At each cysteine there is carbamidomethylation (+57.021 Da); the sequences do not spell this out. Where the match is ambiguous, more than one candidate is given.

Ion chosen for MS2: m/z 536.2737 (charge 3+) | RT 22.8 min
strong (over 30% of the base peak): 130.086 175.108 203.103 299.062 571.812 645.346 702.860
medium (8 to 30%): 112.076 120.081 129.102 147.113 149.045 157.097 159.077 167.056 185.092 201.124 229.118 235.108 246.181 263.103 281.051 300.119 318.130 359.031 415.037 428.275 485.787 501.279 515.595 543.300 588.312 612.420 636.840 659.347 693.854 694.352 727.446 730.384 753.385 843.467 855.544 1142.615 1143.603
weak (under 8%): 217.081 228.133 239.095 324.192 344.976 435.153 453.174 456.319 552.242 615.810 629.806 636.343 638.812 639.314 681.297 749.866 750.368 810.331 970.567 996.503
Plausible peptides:
  TTDFGDDKDRPLVK (confidence 0.99)
Monoisotopic mass: 1605.7999 Da | Error: -0.4 ppm | Intensity explained: 63% | Protein match: Arginine--tRNA ligase (argS, Q0RD93) | Position in protein: 287-300 | Precursor neutral mass: 1605.799 Da
Fragment assignments:
* 120.081 = imm(F)
* 129.102 = y1-H2O
* 130.086 = y1-NH3
* 147.113 = y1
* 175.108 = a2
* 185.092 = b2-H2O
* 203.103 = b2
* 217.081 = int. TD
* 235.108 = int. DF-CO
* 246.181 = y2
* 263.103 = int. DF
* 300.119 = b3-H2O
* 318.130 = b3
* 428.275 = y7++
* 435.153 = int. DFGD
* 456.319 = y4
* 485.787 = y8++
* 543.300 = y9++
* 571.812 = y10++
* 612.420 = y5
* 636.343 = y11-H2O++
* 636.840 = y11-H2O++ isotope
* 645.346 = y11++
* 693.854 = y12-H2O++
* 694.352 = y12-NH3++
* 702.860 = y12++
* 727.446 = y6
* 753.385 = y13++
* 855.544 = y7
* 970.567 = y8
* 1142.615 = y10

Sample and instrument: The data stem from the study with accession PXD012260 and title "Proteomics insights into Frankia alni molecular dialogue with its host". Sample from Frankia alni ACN14a. Conditions of this sample: strain: ACN14a. The enzyme used for digestion was trypsin. Source instrument: Q Exactive.